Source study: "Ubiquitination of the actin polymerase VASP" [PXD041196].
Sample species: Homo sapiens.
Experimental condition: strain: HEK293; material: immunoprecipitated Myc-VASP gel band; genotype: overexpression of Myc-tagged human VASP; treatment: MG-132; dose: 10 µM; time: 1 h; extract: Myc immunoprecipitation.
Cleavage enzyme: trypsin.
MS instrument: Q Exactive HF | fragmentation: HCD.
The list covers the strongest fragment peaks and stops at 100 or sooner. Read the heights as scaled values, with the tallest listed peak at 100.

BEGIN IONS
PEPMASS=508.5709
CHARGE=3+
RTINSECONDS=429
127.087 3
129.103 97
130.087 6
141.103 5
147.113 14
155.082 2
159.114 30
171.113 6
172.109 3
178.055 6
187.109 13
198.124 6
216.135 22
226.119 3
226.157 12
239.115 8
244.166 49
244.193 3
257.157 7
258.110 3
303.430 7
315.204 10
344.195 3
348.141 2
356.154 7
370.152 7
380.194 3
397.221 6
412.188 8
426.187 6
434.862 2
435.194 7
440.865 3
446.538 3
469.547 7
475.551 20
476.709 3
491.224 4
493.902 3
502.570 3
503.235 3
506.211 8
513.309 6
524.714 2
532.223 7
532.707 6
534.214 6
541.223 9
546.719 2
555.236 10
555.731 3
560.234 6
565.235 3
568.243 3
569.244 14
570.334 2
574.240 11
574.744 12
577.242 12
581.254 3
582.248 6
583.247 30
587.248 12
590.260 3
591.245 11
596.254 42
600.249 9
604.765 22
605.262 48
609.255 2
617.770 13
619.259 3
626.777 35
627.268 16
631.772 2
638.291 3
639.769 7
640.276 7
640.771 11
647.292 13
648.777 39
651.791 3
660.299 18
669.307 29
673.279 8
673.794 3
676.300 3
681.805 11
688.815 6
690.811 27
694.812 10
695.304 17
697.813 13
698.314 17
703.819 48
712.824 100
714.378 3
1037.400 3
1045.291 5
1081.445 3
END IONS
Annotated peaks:
ion	m/z
internal-GP-CO	127.09
y1-H2O	129.10
y1-NH3	130.09
y1	147.11
internal-GP	155.08
a2	159.11
b2	187.11
internal-SK-H2O	198.12
internal-SK	216.14
y2-H2O	226.16
y2	244.17
y5^2	257.16
internal-QE	258.11
b3	315.20
internal-SKQ	344.20
b6^2	370.15
y13^3	446.54
y14^3	475.55
y10^2	476.71
parent-H2O^3	502.57
b10^2	506.21
y5	513.31
y11-H2O^2	532.22
y11^2	541.22
y6	570.33
b12-H2O^2	596.25
b12^2	605.26
b13-H2O^2	631.77
b13^2	640.77
y13-H2O^2	660.30
y13^2	669.31
y14-H2O^2	703.82
y14^2	712.82
y8	714.38
y11	1081.45
Putative peptide: VSKQEEASGGPTAPK, carrying a calcium ion in place of two protons (+37.947 Da) at an undetermined site
Certainty: fairly high, 90%